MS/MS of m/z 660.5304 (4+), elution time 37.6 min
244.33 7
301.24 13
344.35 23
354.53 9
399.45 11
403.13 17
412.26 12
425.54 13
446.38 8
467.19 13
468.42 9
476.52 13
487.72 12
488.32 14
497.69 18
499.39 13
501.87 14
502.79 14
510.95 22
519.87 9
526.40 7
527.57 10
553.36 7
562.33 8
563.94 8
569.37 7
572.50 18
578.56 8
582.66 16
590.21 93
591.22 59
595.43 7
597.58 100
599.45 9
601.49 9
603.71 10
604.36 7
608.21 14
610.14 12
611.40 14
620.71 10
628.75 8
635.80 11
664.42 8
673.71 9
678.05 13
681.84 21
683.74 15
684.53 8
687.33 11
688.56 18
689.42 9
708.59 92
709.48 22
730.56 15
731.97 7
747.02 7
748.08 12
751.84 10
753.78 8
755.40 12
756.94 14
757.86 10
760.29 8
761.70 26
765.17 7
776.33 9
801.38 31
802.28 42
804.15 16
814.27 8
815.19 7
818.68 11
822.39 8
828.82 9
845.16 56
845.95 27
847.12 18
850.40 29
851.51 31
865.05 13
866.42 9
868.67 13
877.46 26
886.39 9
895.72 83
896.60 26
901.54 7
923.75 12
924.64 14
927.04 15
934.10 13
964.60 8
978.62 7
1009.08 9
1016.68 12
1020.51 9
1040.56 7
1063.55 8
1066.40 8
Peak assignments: 244.33 y2 | 601.49 y5 | 688.56 y6 | 851.51 y7 | 708.59 y11++ | 801.38 y12++ | 845.16 y13++ | 895.72 y14++ | 597.58 y14+++ | 301.24 b2 | 590.21 b4 | 687.33 b5 | 344.35 b5++ | 850.40 b6 | 519.87 b8++ | 756.94 b11++ | 562.33 a4 | 822.39 a6 | 689.42 y6 iso1
Top candidate: HYC[+57.0215]EPYTSWC[+57.0215]QEM[+15.9949]YSQTKPK
Assignment confidence: 99%
Could also be: none
Formula: C115H163N29O37S3
Error: -0.1 ppm
Intensity explained: 38%
Cleavages seen: 12 of 19
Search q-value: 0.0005
Organism: Sus scrofa

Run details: Organism of origin: Sus scrofa domesticus. Sample conditions: strain: Pietrain; material: ejaculated spermatozoa; health: mature fertile; fraction: gel band 17; extract: SDS extraction, SDS-PAGE in-gel tryptic digest. Proteins were subjected to digestion with trypsin. Run on LTQ Orbitrap Velos, fragmented with CID. The fragment scans are low resolution (about ±0.5 m/z).